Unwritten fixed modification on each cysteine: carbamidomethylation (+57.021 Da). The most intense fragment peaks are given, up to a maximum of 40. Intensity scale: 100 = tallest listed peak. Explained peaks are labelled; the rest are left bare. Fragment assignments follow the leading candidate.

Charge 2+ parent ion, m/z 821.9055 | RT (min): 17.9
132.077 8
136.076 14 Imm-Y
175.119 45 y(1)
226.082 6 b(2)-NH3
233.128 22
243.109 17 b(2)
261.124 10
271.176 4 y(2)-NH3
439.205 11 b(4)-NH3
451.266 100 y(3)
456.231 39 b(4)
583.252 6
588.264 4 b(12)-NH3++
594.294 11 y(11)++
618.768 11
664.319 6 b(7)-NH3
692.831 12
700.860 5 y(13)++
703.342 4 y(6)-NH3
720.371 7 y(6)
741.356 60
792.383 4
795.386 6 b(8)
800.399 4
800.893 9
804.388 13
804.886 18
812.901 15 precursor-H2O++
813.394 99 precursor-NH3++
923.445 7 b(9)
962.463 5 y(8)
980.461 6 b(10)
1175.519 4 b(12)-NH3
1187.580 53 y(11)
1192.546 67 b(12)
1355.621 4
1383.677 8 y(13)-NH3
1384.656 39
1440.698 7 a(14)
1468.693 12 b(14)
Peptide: NQGRPGANQGPDYLR (very strong)
Modified residues: none
Monoisotopic mass: 1641.7972 Da
Share of listed intensity explained: 72%
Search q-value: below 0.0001
From protein: Formimidoylglutamase (hutG, P60110)
Protein positions: 60-74
Organism: Photorhabdus laumondii
Precursor neutral mass: 1641.796 Da

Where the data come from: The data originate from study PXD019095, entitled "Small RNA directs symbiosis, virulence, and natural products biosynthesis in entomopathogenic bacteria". The sample comes from Photorhabdus laumondii. Proteolysis was carried out with trypsin. Analysis was carried out on Q Exactive.